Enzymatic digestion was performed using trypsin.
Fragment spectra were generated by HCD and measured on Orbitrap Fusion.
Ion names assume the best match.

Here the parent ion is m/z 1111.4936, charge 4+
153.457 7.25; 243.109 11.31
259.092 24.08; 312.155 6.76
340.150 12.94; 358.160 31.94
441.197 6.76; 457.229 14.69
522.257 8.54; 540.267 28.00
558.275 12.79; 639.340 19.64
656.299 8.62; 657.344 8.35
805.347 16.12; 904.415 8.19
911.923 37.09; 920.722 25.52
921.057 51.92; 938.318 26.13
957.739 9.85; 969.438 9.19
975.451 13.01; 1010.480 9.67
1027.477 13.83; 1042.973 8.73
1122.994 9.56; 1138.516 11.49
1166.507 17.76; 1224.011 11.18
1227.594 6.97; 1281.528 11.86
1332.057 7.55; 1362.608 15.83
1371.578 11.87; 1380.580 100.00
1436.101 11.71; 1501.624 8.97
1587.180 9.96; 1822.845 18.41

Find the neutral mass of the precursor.
The value is 4441.945 Da, the product of (m/z − 1.00728) and 4.

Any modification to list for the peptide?
Yes. On the peptide: carbamidomethylation on C22.

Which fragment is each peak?
805.347 -> y6, 904.415 -> y7, 975.451 -> y8, 1138.516 -> y9, 1362.608 -> y11, 1822.845 -> y15, 911.923 -> y15²⁺, 969.438 -> y16²⁺, 1042.973 -> y17²⁺, 1122.994 -> y18²⁺, 1166.507 -> y19²⁺, 1224.011 -> y20²⁺, 1281.528 -> y21²⁺, 1332.057 -> y22²⁺, 1380.580 -> y23²⁺, 920.722 -> y23³⁺, 1501.624 -> y25²⁺, 259.092 -> b2, 358.160 -> b3, 457.229 -> b4, 558.275 -> b5, 657.344 -> b6, 1371.578 -> y23-H2O²⁺, 1436.101 -> y24-NH3²⁺, 340.150 -> b3-H2O, 540.267 -> b5-H2O, 639.340 -> b6-H2O, 243.109 -> internal NQ, 921.057 -> y23³⁺+i

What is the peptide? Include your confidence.
EEVVTVGNTVNEGLNQPTDDSC(cam)FDPYTVSHYAVGEEWER (very strong)

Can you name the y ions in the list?
y6, y7, y8, y9, y11, y15, y16, y17, y18, y19, y20, y21, y22, y23 and y25.